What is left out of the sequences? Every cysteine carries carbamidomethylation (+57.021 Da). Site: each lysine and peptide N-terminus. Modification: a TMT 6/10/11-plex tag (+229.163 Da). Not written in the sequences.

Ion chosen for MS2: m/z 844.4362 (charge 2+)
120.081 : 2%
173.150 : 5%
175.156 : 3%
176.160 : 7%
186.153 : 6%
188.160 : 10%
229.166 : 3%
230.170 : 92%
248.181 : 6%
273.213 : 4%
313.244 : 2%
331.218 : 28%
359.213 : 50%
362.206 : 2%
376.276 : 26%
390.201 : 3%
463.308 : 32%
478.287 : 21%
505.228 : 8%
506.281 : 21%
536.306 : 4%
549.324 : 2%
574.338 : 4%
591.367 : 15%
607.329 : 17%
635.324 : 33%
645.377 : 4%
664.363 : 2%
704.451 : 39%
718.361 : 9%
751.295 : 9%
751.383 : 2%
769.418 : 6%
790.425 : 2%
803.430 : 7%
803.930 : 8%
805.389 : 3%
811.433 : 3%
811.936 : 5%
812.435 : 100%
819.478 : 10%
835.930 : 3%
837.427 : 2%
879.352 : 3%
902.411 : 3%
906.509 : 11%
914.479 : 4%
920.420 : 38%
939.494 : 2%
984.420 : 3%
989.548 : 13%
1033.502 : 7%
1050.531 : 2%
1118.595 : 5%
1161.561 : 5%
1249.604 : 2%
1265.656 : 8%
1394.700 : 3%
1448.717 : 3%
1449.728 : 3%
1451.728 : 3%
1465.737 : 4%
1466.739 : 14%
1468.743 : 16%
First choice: EFEM(+15.99)SN(+0.98)LQSK, high
Formula: C67[13C]8H120N14[15N]2O25S
Calculated monoisotopic mass: 1686.8540 Da
Precursor mass error: +2.3 ppm
Bond coverage: 9 of 9
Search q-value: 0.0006
Residues whose order the peaks leave open: none
Assignments: 120.081 [imm F], 230.170 [whole tag], 331.218 [a1], 359.213 [b1], 376.276 [y1], 463.308 [y2], 478.287 [a2], 506.281 [b2], 574.338 [y3-17], 591.367 [y3], 607.329 [a3], 635.324 [b3], 704.451 [y4], 718.361 [b4-64], 805.389 [b5-64], 812.435 [precursor-64(2+)], 819.478 [y5], 906.509 [y6], 920.420 [b6-64], 984.420 [b6], 989.548 [y7-64], 1033.502 [b7-64], 1118.595 [y8-64], 1161.561 [b8-64], 1265.656 [y9-64]

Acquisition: Organism of origin: Mus musculus. Sample details: strain: C57BL/6 background; material: tibialis anterior muscle; health: mixed: healthy and Duchenne muscular dystrophy models; multiplexed genotypes: wild type, mdx, mdx52 (3 mice each); fraction: IEF fraction 23. The peptides come from proteins digested with trypsin. Instrument: Q Exactive, HCD.